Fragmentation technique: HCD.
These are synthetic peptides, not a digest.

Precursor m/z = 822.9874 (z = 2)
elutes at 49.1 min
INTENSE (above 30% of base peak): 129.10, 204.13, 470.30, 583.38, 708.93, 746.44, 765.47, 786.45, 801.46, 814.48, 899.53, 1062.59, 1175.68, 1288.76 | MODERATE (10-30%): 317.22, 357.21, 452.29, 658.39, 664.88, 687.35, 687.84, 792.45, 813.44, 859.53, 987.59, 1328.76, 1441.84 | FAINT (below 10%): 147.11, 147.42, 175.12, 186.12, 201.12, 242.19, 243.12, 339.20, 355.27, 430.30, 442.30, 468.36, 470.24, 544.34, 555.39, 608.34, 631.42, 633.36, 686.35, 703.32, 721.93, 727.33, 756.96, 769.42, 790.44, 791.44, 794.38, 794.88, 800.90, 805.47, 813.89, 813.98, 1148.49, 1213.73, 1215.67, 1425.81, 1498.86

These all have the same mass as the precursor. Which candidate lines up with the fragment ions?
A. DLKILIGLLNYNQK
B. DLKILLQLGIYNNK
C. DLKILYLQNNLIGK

C, i.e. DLKILYLQNNLIGK. Ion types: b and y; matched: 10 for A, 10 for B and 25 for C.

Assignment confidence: confident
Assigned peaks: y1-H2O at 129.10; y1 at 147.11; y2-H2O at 186.12; a2 at 201.12; y2 at 204.13; internal LK at 242.19; y3 at 317.22; b3-H2O at 339.20; internal LKI at 355.27; b3 at 357.21; y4 at 430.30; a4 at 442.30; b4-H2O at 452.29; internal LKIL at 468.36; internal LQNN at 470.24; b4 at 470.30; y5 at 544.34; a5 at 555.39; b5 at 583.38; b10^2 at 608.34; y6 at 658.39; b11^2 at 664.88; y12^2 at 708.93; b6 at 746.44; y13-NH3^2 at 756.96; y13^2 at 765.47; y7-NH3 at 769.42; y7 at 786.45; prec-H2O^2 at 813.98; prec-NH3^2 at 814.48; b7 at 859.53; y8 at 899.53; b8 at 987.59; y9 at 1062.59; y10 at 1175.68; b10 at 1215.67; y11 at 1288.76; b11 at 1328.76; b12 at 1441.84; b13 at 1498.86